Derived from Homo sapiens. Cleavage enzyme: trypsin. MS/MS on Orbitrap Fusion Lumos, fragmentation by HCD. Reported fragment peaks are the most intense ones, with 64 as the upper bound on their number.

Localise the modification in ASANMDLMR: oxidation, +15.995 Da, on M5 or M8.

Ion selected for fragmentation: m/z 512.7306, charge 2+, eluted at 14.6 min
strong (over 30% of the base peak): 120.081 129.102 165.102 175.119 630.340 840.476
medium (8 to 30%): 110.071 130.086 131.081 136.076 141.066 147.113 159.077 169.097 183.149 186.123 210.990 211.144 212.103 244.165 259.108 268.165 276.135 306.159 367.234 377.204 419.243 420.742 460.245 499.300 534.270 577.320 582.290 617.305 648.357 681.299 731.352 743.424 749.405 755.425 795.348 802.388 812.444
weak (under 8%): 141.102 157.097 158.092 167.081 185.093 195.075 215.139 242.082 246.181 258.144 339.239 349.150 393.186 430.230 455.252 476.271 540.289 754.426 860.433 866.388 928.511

Modification at M5 explains y2 at 306.159, y3 at 419.243 and y4 at 534.270; modification at M8 does not. The modification sits at M5, so the peptide is ASANM[Oxidation]DLMR.

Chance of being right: 99%
Annotation: {"a2": 131.081, "b2-H2O": 141.066, "y1-NH3": 158.092, "b2": 159.077, "y1": 175.119, "b3-H2O": 212.103, "y2": 306.159, "y3": 419.243, "y4": 534.270, "y5-CH4SO": 617.305, "y5": 681.299, "y6-CH4SO": 731.352, "y6": 795.348, "y7-CH4SO": 802.388, "y7": 866.388}
Probable second peptide in the scan: GKPLMLNPR (2+), giving b2 186.123, y4 499.300, y5 630.340, y6 743.424, b7 754.426, y7 840.476